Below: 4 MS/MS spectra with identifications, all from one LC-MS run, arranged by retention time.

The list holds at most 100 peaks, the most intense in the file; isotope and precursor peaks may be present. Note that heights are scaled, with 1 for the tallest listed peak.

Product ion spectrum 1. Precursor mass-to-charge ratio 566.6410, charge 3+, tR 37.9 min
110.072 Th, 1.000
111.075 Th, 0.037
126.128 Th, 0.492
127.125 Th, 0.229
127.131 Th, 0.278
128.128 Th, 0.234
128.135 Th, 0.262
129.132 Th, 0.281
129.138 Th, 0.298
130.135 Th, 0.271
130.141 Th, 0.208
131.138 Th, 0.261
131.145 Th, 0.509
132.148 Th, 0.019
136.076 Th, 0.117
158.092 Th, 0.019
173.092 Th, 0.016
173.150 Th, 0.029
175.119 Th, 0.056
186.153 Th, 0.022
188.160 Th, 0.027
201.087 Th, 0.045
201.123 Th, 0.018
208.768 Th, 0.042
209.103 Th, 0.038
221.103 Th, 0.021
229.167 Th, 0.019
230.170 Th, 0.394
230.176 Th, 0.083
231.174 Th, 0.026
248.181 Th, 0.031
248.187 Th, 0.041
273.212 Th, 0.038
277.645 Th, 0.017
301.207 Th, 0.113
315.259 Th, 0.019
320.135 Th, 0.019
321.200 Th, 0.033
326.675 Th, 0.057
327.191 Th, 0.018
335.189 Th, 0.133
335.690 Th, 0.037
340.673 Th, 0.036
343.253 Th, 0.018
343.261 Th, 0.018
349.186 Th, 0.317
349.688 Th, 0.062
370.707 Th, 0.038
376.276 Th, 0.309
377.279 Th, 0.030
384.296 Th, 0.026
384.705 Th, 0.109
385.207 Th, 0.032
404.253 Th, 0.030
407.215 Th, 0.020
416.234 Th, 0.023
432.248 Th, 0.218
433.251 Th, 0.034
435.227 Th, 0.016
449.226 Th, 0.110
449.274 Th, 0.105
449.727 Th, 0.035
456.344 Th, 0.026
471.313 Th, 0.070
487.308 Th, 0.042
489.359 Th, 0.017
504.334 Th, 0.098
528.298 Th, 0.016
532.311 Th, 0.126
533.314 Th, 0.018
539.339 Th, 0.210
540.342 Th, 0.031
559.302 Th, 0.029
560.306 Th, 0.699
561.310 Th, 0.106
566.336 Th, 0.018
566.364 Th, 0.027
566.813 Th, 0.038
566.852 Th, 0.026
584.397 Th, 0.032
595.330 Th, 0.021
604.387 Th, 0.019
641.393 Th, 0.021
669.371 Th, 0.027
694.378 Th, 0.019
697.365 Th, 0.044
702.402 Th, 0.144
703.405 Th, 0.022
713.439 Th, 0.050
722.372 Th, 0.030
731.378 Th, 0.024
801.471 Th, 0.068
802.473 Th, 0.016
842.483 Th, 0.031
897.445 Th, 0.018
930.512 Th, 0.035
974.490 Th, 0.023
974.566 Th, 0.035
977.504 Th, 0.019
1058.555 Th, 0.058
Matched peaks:
  110.072 immonium H
  111.075 immonium H iso1
  126.128 reporter
  127.125 reporter
  127.131 reporter
  128.128 reporter
  128.135 reporter
  129.132 reporter
  129.138 reporter
  130.135 reporter
  130.141 reporter
  131.138 reporter
  131.145 reporter
  132.148 reporter iso1
  136.076 immonium Y
  173.092 int(AE-CO)
  201.087 int(AE)
  209.103 int(HA)
  230.170 tag ion
  231.174 tag ion iso1
  273.212 a1
  301.207 b1
  340.673 b4-NH3^2
  349.186 b4^2
  349.688 b4^2 iso1
  376.276 y1
  377.279 y1 iso1
  384.705 b5^2
  385.207 b5^2 iso1
  404.253 a2
  432.248 b2
  433.251 b2 iso1
  449.226 b6^2
  449.727 b6^2 iso1
  532.311 a3
  533.314 a3 iso1
  539.339 y2
  540.342 y2 iso1
  560.306 b3
  561.310 b3 iso1
  669.371 a4
  697.365 b4
  702.402 y3
  703.405 y3 iso1
  801.471 y4
  802.473 y4 iso1
  897.445 b6
  930.512 y5
First choice: [+229.1629]-AMQHAEVYYK[+229.1629] - confident
Elemental formula: C72[13C]8H122N16[15N]2O20S
Precursor error: -0.1 ppm
Protein match: Protein PBDC1 (PBDC1, Q9BVG4)

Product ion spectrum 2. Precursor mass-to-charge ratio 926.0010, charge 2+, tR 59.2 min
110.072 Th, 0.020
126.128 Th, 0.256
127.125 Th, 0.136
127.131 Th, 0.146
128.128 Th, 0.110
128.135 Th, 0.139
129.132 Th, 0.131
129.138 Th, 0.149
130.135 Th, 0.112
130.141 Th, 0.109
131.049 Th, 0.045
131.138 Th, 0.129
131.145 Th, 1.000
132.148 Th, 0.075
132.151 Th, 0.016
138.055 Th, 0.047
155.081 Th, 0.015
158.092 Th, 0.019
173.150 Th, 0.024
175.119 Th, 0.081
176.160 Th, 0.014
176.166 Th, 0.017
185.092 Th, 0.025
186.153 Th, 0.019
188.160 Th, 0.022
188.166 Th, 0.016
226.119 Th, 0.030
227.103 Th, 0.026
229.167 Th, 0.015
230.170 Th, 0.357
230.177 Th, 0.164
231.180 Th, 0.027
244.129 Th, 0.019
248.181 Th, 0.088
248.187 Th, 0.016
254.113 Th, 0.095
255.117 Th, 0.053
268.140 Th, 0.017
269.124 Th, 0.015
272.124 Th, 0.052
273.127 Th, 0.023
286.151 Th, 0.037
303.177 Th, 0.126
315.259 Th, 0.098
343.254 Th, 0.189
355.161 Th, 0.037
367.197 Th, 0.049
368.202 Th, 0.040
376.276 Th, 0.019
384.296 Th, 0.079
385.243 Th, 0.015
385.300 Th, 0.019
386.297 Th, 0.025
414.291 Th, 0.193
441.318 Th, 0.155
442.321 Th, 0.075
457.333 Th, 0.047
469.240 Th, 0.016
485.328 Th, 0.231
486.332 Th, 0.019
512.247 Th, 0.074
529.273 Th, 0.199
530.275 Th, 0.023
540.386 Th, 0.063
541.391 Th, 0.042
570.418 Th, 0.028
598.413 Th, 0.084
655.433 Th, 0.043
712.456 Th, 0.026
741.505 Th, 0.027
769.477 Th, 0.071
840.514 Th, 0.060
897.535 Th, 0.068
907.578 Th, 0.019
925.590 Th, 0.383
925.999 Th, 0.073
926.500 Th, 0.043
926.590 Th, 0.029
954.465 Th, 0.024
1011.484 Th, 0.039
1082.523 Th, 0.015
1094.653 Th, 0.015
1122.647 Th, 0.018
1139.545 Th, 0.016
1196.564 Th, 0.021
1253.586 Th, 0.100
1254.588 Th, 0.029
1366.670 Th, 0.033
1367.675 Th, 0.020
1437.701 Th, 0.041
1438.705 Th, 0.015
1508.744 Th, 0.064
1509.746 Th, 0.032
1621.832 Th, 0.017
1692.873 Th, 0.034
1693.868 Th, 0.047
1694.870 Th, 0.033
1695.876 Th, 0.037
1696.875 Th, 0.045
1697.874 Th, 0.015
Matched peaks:
  126.128 reporter
  127.125 reporter
  127.131 reporter
  128.128 reporter
  128.135 reporter
  129.132 reporter
  129.138 reporter
  130.135 reporter
  130.141 reporter
  131.138 reporter
  131.145 reporter
  132.148 reporter iso1
  155.081 int(GP)
  158.092 y1-NH3
  175.119 y1
  226.119 int(AGP)
  227.103 int(EP)
  230.170 tag ion
  254.113 int(AAE-H2O)
  272.124 int(AAE)
  273.127 int(AAE) iso1
  286.151 y2-NH3
  303.177 y2
  315.259 a1
  343.254 b1
  355.161 int(PEQ)
  386.297 a2
  414.291 b2
  457.333 a3
  485.328 b3
  486.332 b3 iso1
  512.247 y4-NH3
  529.273 y4
  530.275 y4 iso1
  570.418 a4
  598.413 b4
  655.433 b5
  712.456 b6
  769.477 b7
  840.514 b8
  897.535 b9
  925.999 parent^2
  926.500 parent^2 iso1
  954.465 y9
  1011.484 y10
  1082.523 y11
  1094.653 a12
  1122.647 b12
  1139.545 y12
  1196.564 y13
  1253.586 y14
  1254.588 y14 iso1
  1366.670 y15
  1367.675 y15 iso1
  1437.701 y16
  1438.705 y16 iso1
  1508.744 y17
  1509.746 y17 iso1
First choice: [+229.1629]-LAALGGGAGPGAAEPEQR - confident
Elemental formula: C76[13C]4H132N23[15N]O26
Precursor error: +1.4 ppm
Protein match: Taperin (TPRN, Q4KMQ1)

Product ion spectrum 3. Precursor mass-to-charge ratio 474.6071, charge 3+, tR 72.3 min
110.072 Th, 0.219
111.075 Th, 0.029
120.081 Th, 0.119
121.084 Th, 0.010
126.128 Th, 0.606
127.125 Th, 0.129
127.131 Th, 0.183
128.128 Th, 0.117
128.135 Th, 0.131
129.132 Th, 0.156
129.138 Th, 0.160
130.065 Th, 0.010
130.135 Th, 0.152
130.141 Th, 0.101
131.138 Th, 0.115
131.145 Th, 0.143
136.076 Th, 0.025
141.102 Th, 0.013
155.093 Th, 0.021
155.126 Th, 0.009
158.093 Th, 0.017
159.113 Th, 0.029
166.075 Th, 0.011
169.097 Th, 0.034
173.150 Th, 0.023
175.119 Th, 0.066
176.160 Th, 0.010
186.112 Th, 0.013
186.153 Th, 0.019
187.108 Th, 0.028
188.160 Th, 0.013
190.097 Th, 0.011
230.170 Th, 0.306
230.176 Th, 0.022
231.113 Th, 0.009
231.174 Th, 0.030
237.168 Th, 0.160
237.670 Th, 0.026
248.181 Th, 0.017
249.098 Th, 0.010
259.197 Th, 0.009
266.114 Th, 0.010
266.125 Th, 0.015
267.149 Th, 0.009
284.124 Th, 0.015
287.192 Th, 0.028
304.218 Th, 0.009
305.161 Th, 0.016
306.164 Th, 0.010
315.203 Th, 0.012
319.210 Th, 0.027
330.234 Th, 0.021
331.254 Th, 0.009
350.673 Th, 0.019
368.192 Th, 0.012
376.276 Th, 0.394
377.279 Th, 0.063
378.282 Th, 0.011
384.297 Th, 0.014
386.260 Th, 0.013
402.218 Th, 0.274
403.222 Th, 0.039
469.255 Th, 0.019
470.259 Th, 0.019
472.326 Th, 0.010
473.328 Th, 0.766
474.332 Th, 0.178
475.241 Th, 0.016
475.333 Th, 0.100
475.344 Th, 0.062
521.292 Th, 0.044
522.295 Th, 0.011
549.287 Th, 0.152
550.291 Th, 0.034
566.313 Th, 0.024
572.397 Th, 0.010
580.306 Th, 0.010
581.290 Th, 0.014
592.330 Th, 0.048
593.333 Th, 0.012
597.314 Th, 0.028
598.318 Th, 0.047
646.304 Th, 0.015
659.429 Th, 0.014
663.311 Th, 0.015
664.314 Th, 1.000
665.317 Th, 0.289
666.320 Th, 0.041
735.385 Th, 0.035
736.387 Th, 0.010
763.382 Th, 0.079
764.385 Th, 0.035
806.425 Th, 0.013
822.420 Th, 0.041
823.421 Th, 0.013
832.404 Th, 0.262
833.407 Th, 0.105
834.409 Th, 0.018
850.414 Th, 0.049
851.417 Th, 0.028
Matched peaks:
  120.081 immonium F
  121.084 immonium F iso1
  126.128 reporter
  127.125 reporter
  127.131 reporter
  128.128 reporter
  128.135 reporter
  129.132 reporter
  129.138 reporter
  130.135 reporter
  130.141 reporter
  131.138 reporter
  131.145 reporter
  159.113 int(VS-CO)
  169.097 int(VS-H2O)
  187.108 int(VS)
  230.170 tag ion
  231.174 tag ion iso1
  237.168 y2^2
  237.670 y2^2 iso1
  259.197 a1
  287.192 b1
  376.276 y1
  377.279 y1 iso1
  378.282 y1 iso2
  402.218 b2
  403.222 b2 iso1
  521.292 a3
  522.295 a3 iso1
  549.287 b3
  550.291 b3 iso1
  572.397 y3
  646.304 b4-H2O
  659.429 y4
  664.314 b4
  665.317 b4 iso1
  666.320 b4 iso2
  735.385 a5
  736.387 a5 iso1
  763.382 b5
  764.385 b5 iso1
  822.420 a6
  823.421 a6 iso1
  832.404 b6-H2O
  833.407 b6-H2O iso1
  834.409 b6-H2O iso2
  850.414 b6
  851.417 b6 iso1
First choice: [+229.1629]-GDFDVSVPK[+229.1629] - confident
Elemental formula: C59[13C]8H106N12[15N]2O19
Precursor error: +1.9 ppm
Protein match: Neuroblast differentiation-associated protein AHNAK (AHNAK, Q09666)

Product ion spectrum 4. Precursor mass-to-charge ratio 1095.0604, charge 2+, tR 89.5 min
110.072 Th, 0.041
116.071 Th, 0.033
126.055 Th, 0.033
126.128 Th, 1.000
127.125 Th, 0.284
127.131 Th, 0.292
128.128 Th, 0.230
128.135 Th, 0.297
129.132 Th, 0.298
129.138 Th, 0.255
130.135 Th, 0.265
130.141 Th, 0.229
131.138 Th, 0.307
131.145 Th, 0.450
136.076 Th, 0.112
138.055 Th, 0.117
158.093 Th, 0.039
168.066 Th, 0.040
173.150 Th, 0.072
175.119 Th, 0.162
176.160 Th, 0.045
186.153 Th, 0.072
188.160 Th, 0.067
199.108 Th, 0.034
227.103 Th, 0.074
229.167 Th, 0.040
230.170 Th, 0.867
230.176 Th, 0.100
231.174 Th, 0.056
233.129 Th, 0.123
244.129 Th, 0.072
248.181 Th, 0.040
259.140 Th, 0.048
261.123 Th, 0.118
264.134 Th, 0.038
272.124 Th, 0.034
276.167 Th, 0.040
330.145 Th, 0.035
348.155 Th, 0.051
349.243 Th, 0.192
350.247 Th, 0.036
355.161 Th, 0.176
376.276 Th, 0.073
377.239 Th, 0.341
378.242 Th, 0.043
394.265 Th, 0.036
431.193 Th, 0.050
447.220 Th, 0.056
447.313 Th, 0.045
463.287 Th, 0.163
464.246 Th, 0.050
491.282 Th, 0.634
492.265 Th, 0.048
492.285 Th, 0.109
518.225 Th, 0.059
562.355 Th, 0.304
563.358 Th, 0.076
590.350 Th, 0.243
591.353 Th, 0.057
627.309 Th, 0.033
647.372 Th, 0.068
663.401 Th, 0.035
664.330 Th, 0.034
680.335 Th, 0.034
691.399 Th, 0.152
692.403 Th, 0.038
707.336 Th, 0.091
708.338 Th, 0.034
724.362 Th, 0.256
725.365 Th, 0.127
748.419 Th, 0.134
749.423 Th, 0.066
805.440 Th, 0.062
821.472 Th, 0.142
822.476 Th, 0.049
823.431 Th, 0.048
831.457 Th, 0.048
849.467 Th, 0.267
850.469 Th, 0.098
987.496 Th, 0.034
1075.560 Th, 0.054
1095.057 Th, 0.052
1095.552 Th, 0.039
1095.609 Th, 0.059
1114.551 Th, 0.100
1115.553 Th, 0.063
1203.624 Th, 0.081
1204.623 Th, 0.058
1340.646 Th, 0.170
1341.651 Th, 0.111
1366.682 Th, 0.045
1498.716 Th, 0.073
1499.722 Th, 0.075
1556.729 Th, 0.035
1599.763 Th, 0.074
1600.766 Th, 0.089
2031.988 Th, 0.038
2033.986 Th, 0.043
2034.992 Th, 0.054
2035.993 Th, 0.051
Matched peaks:
  126.128 reporter
  127.125 reporter
  127.131 reporter
  128.128 reporter
  128.135 reporter
  129.132 reporter
  129.138 reporter
  130.135 reporter
  130.141 reporter
  131.138 reporter
  131.145 reporter
  136.076 immonium Y
  158.093 y1-NH3
  175.119 y1
  199.108 int(TP)
  227.103 int(PE)
  230.170 tag ion
  231.174 tag ion iso1
  233.129 int(PY-CO)
  259.140 y2-NH3
  261.123 int(PY)
  276.167 y2
  330.145 int(PYS-H2O)
  348.155 int(PYS)
  349.243 a1
  350.247 a1 iso1
  355.161 int(PEQ)
  377.239 b1
  378.242 b1 iso1
  447.220 y4-NH3
  463.287 a2
  464.246 y4
  491.282 b2
  492.285 b2 iso1
  518.225 int(PEQY)
  562.355 a3
  563.358 a3 iso1
  590.350 b3
  591.353 b3 iso1
  627.309 y5
  663.401 a4
  691.399 b4
  692.403 b4 iso1
  707.336 y6-NH3
  708.338 y6-NH3 iso1
  724.362 y6
  725.365 y6 iso1
  748.419 b5
  749.423 b5 iso1
  821.472 a6
  822.476 a6 iso1
  823.431 y7
  831.457 b6-H2O
  849.467 b6
  850.469 b6 iso1
  1075.560 b8
  1095.057 parent^2
  1095.552 parent^2 iso1
  1114.551 y9
  1115.553 y9 iso1
  1203.624 b9
  1204.623 b9 iso1
  1340.646 y11
  1341.651 y11 iso1
  1366.682 b10
  1498.716 y13
  1499.722 y13 iso1
  1599.763 y14
  1600.766 y14 iso1
First choice: [+229.1629]-FNVTGTPEQYVPYSTTR - confident
Elemental formula: C96[13C]4H150N23[15N]O31
Precursor error: +2.7 ppm
Protein match: NADH dehydrogenase [ubiquinone] 1 alpha subcomplex subunit 12 (NDUFA12, Q9UI09)

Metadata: Sample organism: Homo sapiens. Protease used: trypsin. The fragmentation method was HCD, and the measurements were made on Q Exactive HF.